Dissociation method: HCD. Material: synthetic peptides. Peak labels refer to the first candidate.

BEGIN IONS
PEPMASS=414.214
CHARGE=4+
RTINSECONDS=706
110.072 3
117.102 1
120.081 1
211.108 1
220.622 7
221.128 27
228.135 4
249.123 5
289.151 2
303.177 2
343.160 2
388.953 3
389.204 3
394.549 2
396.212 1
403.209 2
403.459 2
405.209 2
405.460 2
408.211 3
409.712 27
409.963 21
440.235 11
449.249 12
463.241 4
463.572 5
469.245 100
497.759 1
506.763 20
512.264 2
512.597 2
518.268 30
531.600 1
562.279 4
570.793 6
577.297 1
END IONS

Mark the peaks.
303.177: y2 +QR, 440.235: y3 +H, 220.622: y3(2+), 577.297: y4 +H, 289.151: y4(2+), 394.549: y9(3+), 469.245: y11(3+) +SH, 518.268: y12(3+) +F, 388.953: y12(4+), 249.123: b2 +TF, 221.128: a2, 409.712: parent-18(4+), 110.072: Imm-H, 120.081: Imm-F, 389.204: y12(4+) isotope, 409.963: parent-18(4+) isotope

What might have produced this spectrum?
TFSHRAYLTHHQR (very strong)